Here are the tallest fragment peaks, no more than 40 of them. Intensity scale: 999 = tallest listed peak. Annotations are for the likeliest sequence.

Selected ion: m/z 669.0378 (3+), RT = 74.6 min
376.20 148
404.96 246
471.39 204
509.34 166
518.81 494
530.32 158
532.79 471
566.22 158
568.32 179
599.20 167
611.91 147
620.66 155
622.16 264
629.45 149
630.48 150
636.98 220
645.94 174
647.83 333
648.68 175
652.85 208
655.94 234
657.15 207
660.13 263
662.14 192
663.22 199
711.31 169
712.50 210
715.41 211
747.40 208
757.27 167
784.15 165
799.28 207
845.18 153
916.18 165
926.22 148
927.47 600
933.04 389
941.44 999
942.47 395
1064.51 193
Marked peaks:
471.39 y_8(2+)
532.79 b_9(2+)
568.32 y_10(2+)
599.20 b_4
636.98 b_11-18(2+)
645.94 b_11(2+)
647.83 y_12(2+)
663.22 precursor-18(3+)
712.50 b_5
715.41 y_6
916.18 b_16(2+)
927.47 b_8
941.44 y_8
942.47 y_8 M+1
1064.51 b_9
Top candidate: [TMT6plex]-AQGLLSAGHPEGEQIIR (0.99)
Molecular formula: C84[13C]4H146N25[15N]O27 | Theoretical neutral mass: 2004.0955 Da | Bonds covered: 7 of 16 | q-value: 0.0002 | Neutral mass: 2004.092 Da | Stretches of unproven order: A1-L4, S6-A7, P10-E11, G12-I16

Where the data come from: Sampled organism(s): Homo sapiens. Digested with trypsin. The measurements used Orbitrap Fusion as the mass spectrometer and CID for fragmentation. Expect fragment mass errors of up to 0.5 m/z.